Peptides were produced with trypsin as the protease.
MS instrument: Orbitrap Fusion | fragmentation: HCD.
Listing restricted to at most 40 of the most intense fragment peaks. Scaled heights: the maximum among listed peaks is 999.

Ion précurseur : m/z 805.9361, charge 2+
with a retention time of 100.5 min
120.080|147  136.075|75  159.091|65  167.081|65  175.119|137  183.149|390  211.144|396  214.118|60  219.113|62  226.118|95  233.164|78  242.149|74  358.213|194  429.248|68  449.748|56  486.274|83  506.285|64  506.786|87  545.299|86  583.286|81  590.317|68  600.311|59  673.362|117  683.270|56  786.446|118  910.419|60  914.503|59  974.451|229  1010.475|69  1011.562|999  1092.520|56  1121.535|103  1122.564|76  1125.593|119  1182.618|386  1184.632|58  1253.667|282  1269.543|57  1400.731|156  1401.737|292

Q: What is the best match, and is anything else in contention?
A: PLFAGNPQLQEQLR, high

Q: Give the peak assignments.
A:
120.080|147 [immonium F]  136.075|75 [none]  159.091|65 [none]  167.081|65 [none]  175.119|137 [y1]  183.149|390 [a2]  211.144|396 [b2]  214.118|60 [none]  219.113|62 [int(FA)]  226.118|95 [int(PQ)]  233.164|78 [none]  242.149|74 [int(QL)]  358.213|194 [b3]  429.248|68 [b4]  449.748|56 [none]  486.274|83 [b5]  506.285|64 [y8^2]  506.786|87 [none]  545.299|86 [y4]  583.286|81 [b6-NH3]  590.317|68 [none]  600.311|59 [b6]  673.362|117 [y5]  683.270|56 [none]  786.446|118 [y6]  910.419|60 [none]  914.503|59 [y7]  974.451|229 [none]  1010.475|69 [none]  1011.562|999 [y8]  1092.520|56 [none]  1121.535|103 [none]  1122.564|76 [none]  1125.593|119 [y9]  1182.618|386 [y10]  1184.632|58 [none]  1253.667|282 [y11]  1269.543|57 [none]  1400.731|156 [y12]  1401.737|292 [none]

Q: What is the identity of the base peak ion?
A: m/z 1011.562: y8, the last 8 residues (PQLQEQLR), charge 1+.

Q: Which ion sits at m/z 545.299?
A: Ion: y4. m/z: 545.299. Corresponds to the last 4 residues (EQLR), charge 1+.

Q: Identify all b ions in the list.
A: b2, b3, b4, b5 and b6.

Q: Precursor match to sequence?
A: That is an error of 0.0 ppm, since the calculated m/z is 805.9361.